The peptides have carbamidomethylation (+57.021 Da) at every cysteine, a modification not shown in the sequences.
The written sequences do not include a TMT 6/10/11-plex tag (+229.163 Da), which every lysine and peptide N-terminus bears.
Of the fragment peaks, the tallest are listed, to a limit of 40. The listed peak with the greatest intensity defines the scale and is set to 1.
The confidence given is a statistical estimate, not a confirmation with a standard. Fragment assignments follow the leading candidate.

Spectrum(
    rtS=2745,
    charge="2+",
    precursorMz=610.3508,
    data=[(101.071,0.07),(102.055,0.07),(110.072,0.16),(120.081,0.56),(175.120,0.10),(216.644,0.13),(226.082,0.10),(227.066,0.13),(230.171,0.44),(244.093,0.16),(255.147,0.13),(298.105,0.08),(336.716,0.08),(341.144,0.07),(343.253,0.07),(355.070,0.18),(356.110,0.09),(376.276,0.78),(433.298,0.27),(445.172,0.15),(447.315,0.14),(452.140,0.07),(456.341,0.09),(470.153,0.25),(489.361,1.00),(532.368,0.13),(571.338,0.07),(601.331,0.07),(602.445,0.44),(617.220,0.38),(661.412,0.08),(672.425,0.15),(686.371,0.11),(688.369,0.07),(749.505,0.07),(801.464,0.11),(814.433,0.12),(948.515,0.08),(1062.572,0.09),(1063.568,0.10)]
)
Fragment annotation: 175.12 = y1, 601.33 = b3, 688.37 = b4, 801.46 = b5, 948.52 = b6, 255.15 = y2-NH3, 102.06 = immonium E, 120.08 = immonium F, 230.17 = cleaved tag
ID: ELESLFPR
Probability: 85%
Alternatives: LEESLFPR - 5%
Modifications: only the fixed ones | Formula: C53[13C]4H91N12[15N]O16 | Calculated mass: 1218.6811 Da | Intensity explained: 22% | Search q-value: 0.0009 | Measured neutral mass: 1218.687 Da

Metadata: Sample species: Rattus norvegicus. Cleaved with trypsin. The spectra come from Q Exactive HF, and fragmentation was by HCD.